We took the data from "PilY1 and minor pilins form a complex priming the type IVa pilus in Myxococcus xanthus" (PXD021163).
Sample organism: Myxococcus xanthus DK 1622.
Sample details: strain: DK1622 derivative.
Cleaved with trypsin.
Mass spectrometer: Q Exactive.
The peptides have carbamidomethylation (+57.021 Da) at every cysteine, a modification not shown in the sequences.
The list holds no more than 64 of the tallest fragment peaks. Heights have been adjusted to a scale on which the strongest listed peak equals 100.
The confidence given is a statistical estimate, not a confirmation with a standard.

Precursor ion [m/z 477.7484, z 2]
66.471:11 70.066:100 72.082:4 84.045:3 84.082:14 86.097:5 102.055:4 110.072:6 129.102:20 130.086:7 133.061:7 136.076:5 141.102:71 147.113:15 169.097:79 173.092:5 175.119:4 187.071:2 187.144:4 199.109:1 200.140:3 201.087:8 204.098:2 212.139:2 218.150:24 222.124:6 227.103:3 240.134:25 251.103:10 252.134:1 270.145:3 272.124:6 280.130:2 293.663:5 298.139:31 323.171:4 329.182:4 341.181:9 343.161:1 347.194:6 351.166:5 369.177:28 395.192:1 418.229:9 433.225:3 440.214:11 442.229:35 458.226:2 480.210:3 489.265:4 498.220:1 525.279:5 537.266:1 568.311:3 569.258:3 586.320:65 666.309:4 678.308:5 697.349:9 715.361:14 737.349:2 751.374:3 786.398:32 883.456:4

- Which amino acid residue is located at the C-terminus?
  Lysine, symbol K.

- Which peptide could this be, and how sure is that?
  APAEPAAEAK, probability 0.99

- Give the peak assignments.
  70.066 (immonium P), 84.045 (immonium E-H2O), 84.082 (immonium K-NH3), 102.055 (immonium E), 129.102 (y_1-H2O), 130.086 (y_1-NH3), 141.102 (a_2), 147.113 (y_1), 169.097 (b_2), 173.092 (internal AE-CO), 199.109 (internal EP-CO), 200.140 (y_2-H2O), 201.087 (internal AE), 212.139 (a_3), 218.150 (y_2), 222.124 (b_3-H2O), 227.103 (internal EP), 240.134 (b_3), 272.124 (internal AAE), 280.130 (internal PAE-H2O), 293.663 (y_6++), 298.139 (internal PAE), 329.182 (y_3-H2O), 341.181 (a_4), 343.161 (internal AAEA), 347.194 (y_3), 351.166 (b_4-H2O), 369.177 (b_4), 395.192 (internal PAEP), 418.229 (y_4), 433.225 (y_9-H2O++), 440.214 (internal PAAEA), 442.229 (y_9++), 489.265 (y_5), 537.266 (b_6), 568.311 (y_6-H2O), 586.320 (y_6), 697.349 (y_7-H2O), 715.361 (y_7), 737.349 (b_8), 786.398 (y_8), 883.456 (y_9)

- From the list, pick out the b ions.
  b2, b3, b4, b6 and b8.

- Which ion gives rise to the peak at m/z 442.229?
  Peak m/z 442.229 -> y_9++: the last 9 residues (PAEPAAEAK), charge 2+.

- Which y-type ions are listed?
  y1, y2, y3, y4, y5, y6, y7, y8 and y9.